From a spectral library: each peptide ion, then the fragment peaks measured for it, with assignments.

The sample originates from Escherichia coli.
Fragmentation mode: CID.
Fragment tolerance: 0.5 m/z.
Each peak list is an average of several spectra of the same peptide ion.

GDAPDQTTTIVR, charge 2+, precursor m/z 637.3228
274.20/6 "y2"
341.20/2
387.30/4 "y3"
488.30/6 "y4"
489.30/1 "y4 M+1"
498.10/2
507.00/17 "y9-H2O 2+"
507.80/2
515.90/100 "y9 2+"
516.90/18
517.40/2
542.30/4
549.10/14
551.40/36 "y10 2+"
552.40/2
555.60/3
564.90/10
565.40/1
566.20/2
567.00/2
573.90/7
584.00/4
585.10/1
589.30/8 "y5"
590.30/2 "y5 M+1"
597.80/2
598.70/1
606.50/6
606.90/3
607.70/2
608.90/2 "y11 2+"
610.50/4
611.20/2
611.90/2
615.30/5
619.70/32
620.10/29
628.60/20 "precursor-H2O 2+"
630.20/10
667.40/2
685.30/2 "b7"
690.30/11 "y6"
691.30/3 "y6 M+1"
751.50/1
768.40/2
786.30/2 "b8"
794.30/2
812.10/2
818.40/5 "y7"
819.50/3 "y7 M+1"
856.40/2
933.40/4 "y8"
934.50/1 "y8 M+1"
964.40/2
982.30/3 "b10-H2O"
983.40/2
1000.30/3 "b10"
1001.40/2 "b10 M+1"
1030.50/7 "y9"
1031.60/5 "y9 M+1"
1081.40/4 "b11-H2O"
1082.40/2
1099.40/5 "b11"
1100.40/3 "b11 M+1"
Assignment confidence: almost certain

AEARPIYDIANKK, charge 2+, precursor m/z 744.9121
226.10/3
243.10/1
297.20/2
372.30/1
389.30/1
427.10/2
428.20/5 "b4"
445.40/1
460.30/2 "y4"
515.30/2
550.90/2
555.20/2 "y5-H2O"
556.30/3 "y5-NH3"
573.30/26 "y5"
574.40/6 "y5 M+1"
581.10/6
582.00/2
598.30/3
627.40/4
636.20/18
636.90/7
638.20/3 "b6"
645.10/100 "y11 2+"
646.00/5
663.10/6
663.80/2
671.90/3
672.50/5
681.00/18
688.40/2
716.30/8
717.40/4
718.60/3
727.20/17
727.90/8
728.50/6
736.10/23 "precursor-H2O 2+"
737.00/5
801.30/4 "b7"
802.50/1
829.20/2
900.30/2
916.30/46 "b8"
917.40/19 "b8 M+1"
918.40/3
1014.40/2
1029.40/12 "b9"
1030.40/6 "b9 M+1"
1043.40/2
1044.60/2
1061.50/6 "y9"
1062.50/3 "y9 M+1"
1096.70/3
1097.60/2
1100.50/15 "b10"
1101.60/9 "b10 M+1"
1142.50/4
1143.50/3
1214.40/14 "b11"
1215.40/8 "b11 M+1"
1216.70/2
1342.50/12 "b12"
1343.50/9 "b12 M+1"
1344.60/2
Assignment confidence: almost certain

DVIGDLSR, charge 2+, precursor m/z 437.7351
175.30/1
187.20/23 "a2"
215.00/24 "b2"
250.80/3
262.30/2
282.20/1
283.20/3
307.20/1
310.10/1 "b3-H2O"
327.90/10
330.70/12 "y6 2+"
355.80/4
375.20/3 "y3"
385.10/2 "b4"
395.80/1
408.80/1
418.90/1
428.00/10
428.80/2
452.80/1
490.20/7 "y4"
500.20/17 "b5"
501.30/3 "b5 M+1"
533.90/2
547.30/60 "y5"
549.10/2
560.70/2
590.80/2
613.30/3 "b6"
647.30/3
660.30/100 "y6"
661.40/9 "y6 M+1"
700.20/1
Assignment confidence: almost certain

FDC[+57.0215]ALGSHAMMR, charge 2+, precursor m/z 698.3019
306.40/5 "y2"
345.20/6
347.00/4
403.20/5
423.30/5 "b3"
437.20/11 "y3"
451.90/6 "y8 2+"
460.30/3
489.10/4
494.30/6 "b4"
508.30/19 "y4"
509.20/5 "y4 M+1"
540.80/3
549.20/4
549.80/6
558.60/15 "y10-H2O 2+"
559.50/4
561.70/3
562.20/3
567.30/60 "y10 2+"
568.40/20
579.20/4
585.50/5
598.90/10
607.40/8 "b5"
608.20/5
625.10/10 "y11 2+"
642.40/4
645.20/31 "y5"
646.30/9
652.10/5
658.70/3
662.50/3
667.70/6
677.80/4
680.30/24
681.30/4
686.40/6
688.50/5
689.50/23 "precursor-H2O 2+"
690.00/6
732.30/18 "y6"
733.30/9
751.60/5
771.50/4 "y7-H2O"
772.60/4
789.30/100 "y7"
790.40/35 "y7 M+1"
791.30/8
870.50/5 "b8-H2O"
888.40/6 "b8"
902.50/35 "y8"
903.50/14 "y8 M+1"
906.50/4
942.40/3
959.60/8 "b9"
960.70/5 "b9 M+1"
973.60/17 "y9"
974.50/4 "y9 M+1"
1090.40/5 "b10"
1133.50/3 "y10"
1134.40/3
1221.40/6 "b11"
1222.50/4 "b11 M+1"
Assignment confidence: almost certain